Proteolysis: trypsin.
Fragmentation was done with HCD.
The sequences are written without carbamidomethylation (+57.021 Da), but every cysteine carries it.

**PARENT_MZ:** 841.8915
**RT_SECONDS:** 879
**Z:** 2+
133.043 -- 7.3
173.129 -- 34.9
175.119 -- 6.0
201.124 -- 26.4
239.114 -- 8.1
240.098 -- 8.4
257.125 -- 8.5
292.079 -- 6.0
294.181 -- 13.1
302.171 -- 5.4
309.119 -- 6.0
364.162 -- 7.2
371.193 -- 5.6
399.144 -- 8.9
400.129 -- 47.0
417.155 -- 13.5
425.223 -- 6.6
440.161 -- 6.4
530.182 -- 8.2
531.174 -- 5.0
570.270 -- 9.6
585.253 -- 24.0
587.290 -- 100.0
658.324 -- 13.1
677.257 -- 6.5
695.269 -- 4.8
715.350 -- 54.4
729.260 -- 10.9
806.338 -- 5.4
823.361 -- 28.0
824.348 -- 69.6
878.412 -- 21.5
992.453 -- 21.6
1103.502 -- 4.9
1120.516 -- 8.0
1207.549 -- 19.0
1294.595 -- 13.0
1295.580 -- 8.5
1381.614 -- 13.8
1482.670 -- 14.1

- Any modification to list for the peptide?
  None.

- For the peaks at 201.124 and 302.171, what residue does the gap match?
  Subtraction gives 101.047, which matches the residue mass of threonine (T) (101.048).

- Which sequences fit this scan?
    TVTSSSQNYGAPGSGNR	0.99

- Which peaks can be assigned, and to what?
  y6 587.290; y8 715.350; a2 173.129; b2 201.124; y10 992.453; y9 878.412; y12 1207.549; y15 1482.670; y14 1381.614; y7 658.324; y6-NH3 570.270; y11 1120.516; y1 175.119; b4-H2O 371.193; b3 302.171

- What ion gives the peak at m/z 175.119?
  The ion y1 accounts for m/z 175.119: the last residue (R), charge 1+.

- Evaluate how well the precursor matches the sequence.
  That is an error of +1.7 ppm, since the calculated m/z is 841.8901.